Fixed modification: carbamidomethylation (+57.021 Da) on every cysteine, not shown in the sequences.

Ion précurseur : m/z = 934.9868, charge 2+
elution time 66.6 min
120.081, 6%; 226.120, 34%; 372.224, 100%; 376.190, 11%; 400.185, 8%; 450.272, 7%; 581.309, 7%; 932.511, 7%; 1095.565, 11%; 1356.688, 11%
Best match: AGVDGINFYNYGLIPQK
Confidence in the match: fairly high, 90%
Next best: none
Molecular formula: C87H129N21O25 | Calculated mass: 1867.9468 Da | Mass error: +6.5 ppm | Backbone bonds with an ion: 5 of 16 | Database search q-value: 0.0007 | Protein's organism: Brucella abortus | Precursor neutral mass: 1867.959 Da | Residues the ladder does not order: A1-G5, N7-F8, N10-I14, P15-K17
What each peak is: immonium F = 120.08, internal-PQ = 226.12, y3 = 372.22, b5 = 400.19, y8 = 932.51, y9 = 1095.57, y11 = 1356.69

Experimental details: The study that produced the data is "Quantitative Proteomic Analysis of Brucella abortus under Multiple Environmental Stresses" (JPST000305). Organism: Brucella abortus. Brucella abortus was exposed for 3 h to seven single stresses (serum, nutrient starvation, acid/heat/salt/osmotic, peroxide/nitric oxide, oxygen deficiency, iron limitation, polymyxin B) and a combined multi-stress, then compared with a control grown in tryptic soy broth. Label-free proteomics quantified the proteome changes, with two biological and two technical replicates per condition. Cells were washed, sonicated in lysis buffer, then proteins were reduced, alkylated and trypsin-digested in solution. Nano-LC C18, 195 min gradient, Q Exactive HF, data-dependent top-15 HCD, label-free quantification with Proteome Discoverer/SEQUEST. Experimental condition: strain: 104-M; material: cells. The proteins underwent trypsin digestion.